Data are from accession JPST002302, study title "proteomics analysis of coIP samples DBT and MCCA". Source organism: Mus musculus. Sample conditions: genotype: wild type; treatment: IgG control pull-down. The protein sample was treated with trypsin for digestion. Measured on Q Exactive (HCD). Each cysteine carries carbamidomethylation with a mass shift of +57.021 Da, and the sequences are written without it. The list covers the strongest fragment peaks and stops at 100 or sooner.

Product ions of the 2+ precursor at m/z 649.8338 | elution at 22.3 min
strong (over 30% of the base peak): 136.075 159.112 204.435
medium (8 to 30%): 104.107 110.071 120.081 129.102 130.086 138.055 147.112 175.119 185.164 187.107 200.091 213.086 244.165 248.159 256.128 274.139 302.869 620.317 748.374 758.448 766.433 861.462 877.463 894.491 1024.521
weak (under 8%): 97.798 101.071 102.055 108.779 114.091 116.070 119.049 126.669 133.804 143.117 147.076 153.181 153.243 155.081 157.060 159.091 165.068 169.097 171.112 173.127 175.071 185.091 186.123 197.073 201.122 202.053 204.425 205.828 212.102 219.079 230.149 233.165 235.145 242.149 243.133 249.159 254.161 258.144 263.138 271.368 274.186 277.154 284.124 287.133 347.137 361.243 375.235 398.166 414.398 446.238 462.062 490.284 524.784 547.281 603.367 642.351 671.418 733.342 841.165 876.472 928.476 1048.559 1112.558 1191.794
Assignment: SVAM[+15.9949]QYLELTK (prob. 99%)
Modifications: oxidation on M4; Calculated mass: 1297.6588 Da; Error: -4.4 ppm; Share of listed intensity explained: 31%; Cleavages seen: 9 of 10; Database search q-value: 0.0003; From protein: von Willebrand factor A domain-containing protein 8 (Vwa8, Q8CC88); Residues: 117-127; Order taken from the database: S1-V2
Fragment assignments:
Q immonium 101.071
E immonium 102.055
y1-H2O 129.102
y1-NH3 130.086
Y immonium 136.075
y1 147.112
a2 159.112
b2-H2O 169.097
b2 187.107
a3 230.149
y2 248.159
b3 258.144
int. AM[+15.9949]Q 347.137
y3 361.243
y4 490.284
y5 603.367
y6 766.433
y7-H2O 876.472
y7-NH3 877.463
y7 894.491
y9-CH4SO 1048.559
y9 1112.558